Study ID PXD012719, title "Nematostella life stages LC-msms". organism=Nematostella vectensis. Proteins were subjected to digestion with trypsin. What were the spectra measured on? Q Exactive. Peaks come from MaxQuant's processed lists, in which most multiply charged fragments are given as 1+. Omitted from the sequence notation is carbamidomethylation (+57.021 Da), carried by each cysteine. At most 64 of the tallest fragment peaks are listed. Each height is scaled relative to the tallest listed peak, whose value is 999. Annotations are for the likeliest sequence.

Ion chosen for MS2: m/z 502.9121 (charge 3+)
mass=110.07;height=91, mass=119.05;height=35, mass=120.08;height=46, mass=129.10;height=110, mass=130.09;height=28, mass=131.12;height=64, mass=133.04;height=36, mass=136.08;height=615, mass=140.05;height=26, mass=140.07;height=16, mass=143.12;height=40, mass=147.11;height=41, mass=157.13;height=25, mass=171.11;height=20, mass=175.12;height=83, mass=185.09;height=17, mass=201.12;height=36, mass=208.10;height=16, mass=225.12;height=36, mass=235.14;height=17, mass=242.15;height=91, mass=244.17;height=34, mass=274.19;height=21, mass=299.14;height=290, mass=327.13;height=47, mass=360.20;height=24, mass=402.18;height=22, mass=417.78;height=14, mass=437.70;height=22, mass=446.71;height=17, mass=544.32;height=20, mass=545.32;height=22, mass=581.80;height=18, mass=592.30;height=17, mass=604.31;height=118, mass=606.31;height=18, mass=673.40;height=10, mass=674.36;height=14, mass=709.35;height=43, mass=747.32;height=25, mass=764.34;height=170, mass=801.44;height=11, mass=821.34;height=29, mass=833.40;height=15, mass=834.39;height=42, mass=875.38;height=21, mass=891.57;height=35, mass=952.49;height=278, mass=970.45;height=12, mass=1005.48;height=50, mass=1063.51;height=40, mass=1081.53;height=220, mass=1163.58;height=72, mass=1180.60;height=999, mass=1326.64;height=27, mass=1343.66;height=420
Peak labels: y1 at 175.12, y5 at 709.35, y7 at 952.49, y9 at 1180.60, y10 at 1343.66, b2 at 327.13, y9-NH3 at 1163.58, y9-H2O^2 at 581.80, y10-NH3 at 1326.64, a2 at 299.14, Imm-H at 110.07, Imm-Y at 136.08
Peptide candidates:
  YYVESRPWHNR (0.99)
PTMs: none
Calculated monoisotopic mass: 1505.7164 Da
Error: -1.3 ppm
Share of listed intensity explained: 63%
Backbone bonds with an ion: 5 of 10
Residues the ladder does not order: V3-E4, S5-R6, P7-N10